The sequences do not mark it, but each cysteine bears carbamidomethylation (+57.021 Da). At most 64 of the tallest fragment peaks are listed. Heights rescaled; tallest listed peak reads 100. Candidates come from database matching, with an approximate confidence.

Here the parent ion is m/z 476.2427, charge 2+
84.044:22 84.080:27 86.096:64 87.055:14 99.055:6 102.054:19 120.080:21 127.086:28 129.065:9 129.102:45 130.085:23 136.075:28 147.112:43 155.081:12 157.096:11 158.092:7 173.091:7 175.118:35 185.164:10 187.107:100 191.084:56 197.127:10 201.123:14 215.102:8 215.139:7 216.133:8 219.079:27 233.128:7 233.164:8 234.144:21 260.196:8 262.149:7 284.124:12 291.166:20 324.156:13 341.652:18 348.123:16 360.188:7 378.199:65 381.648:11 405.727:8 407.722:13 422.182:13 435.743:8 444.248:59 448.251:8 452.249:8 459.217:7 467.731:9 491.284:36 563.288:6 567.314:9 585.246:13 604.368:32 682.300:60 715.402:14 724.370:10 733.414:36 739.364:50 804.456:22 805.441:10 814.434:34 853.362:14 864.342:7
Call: M[Oxidation]AQ[Deamidated]LLSGSK (prob. 0.99)
Mods: oxidation on M1 and deamidation on Q3
Formula: C39H70N10O15S
Calculated monoisotopic mass: 950.4743 Da
Precursor mass error: -3.6 ppm
Share of listed intensity explained: 48%
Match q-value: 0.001
Observed mass: 950.471 Da
Stretches of unproven order: none
Peak annotations: 84.08 [K-17 immonium], 86.10 [L/I immonium], 129.10 [y1-18], 130.09 [y1-17], 147.11 [y1], 155.08 [b2-64], 191.08 [a2], 216.13 [y2-18], 219.08 [b2], 234.14 [y2], 284.12 [b3-64], 291.17 [y3], 348.12 [b3], 360.19 [y4-18], 378.20 [y4], 444.25 [p-64(2+)], 467.73 [p-17(2+)], 491.28 [y5], 604.37 [y6], 715.40 [y7-18], 733.41 [y7], 804.46 [y8]

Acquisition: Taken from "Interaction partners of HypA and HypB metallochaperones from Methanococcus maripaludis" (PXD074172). Sampled organism(s): Methanococcus maripaludis. Sample details: material: Strep-Tactin affinity-purified protein complexes. Proteolysis was carried out with trypsin. Instrument | Orbitrap Fusion Lumos.